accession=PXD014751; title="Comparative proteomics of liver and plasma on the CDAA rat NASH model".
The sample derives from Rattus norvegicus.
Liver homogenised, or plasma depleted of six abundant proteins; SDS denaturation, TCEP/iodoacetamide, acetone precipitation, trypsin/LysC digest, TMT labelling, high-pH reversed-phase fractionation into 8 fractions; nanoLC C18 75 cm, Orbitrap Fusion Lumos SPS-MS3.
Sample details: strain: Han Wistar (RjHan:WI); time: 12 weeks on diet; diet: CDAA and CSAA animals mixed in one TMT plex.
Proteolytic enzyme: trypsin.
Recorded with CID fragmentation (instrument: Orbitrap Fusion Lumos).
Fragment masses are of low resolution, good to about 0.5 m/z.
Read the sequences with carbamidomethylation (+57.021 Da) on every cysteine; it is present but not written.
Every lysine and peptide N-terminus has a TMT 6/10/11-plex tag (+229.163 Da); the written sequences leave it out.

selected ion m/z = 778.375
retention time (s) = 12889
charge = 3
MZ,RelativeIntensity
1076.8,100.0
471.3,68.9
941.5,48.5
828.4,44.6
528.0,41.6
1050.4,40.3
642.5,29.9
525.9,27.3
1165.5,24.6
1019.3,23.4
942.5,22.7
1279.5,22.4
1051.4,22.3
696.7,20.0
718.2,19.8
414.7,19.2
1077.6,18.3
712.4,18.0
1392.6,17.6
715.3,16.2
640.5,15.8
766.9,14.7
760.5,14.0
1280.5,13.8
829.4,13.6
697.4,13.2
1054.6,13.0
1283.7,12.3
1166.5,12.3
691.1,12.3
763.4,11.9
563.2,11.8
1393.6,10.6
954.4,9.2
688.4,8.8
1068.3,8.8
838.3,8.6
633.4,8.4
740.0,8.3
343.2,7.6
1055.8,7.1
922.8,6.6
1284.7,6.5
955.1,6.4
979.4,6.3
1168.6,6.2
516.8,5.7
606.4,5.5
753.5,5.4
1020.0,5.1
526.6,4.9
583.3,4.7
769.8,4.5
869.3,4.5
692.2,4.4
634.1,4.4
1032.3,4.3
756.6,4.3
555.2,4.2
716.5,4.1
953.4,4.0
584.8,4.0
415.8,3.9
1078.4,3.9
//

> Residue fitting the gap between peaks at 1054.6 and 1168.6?
The peaks are 114.0 apart, matching asparagine (N) with residue mass 114.0.

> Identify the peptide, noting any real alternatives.
* EIENLILNDPDFQHEDY (confidence 0.99)

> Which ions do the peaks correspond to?
563.2 y4 | 838.3 y6 | 953.4 y7 | 1050.4 y8 | 525.9 y8^2+ | 1165.5 y9 | 1279.5 y10 | 640.5 y10^2+ | 1392.6 y11 | 696.7 y11^2+ | 753.5 y12^2+ | 715.3 b4 | 828.4 b5 | 414.7 b5^2+ | 941.5 b6 | 471.3 b6^2+ | 1054.6 b7 | 528.0 b7^2+ | 1168.6 b8 | 584.8 b8^2+ | 1283.7 b9 | 642.5 b9^2+ | 691.1 b10^2+ | 954.4 b14^2+ | 1019.3 b15^2+ | 1076.8 b16^2+ | 1032.3 y8-H2O | 516.8 y8-H2O^2+ | 697.4 b4-H2O | 633.4 b9-H2O^2+ | 716.5 b4 isotope | 829.4 b5 isotope | 942.5 b6 isotope | 1051.4 y8 isotope | 1166.5 y9 isotope | 1280.5 y10 isotope | 1284.7 b9 isotope | 1393.6 y11 isotope

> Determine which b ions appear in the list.
b4, b5, b6, b7, b8, b9, b10, b14, b15 and b16.

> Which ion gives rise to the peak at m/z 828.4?
The peak at m/z 828.4 is b5: the first 5 residues (EIENL), charge 1+.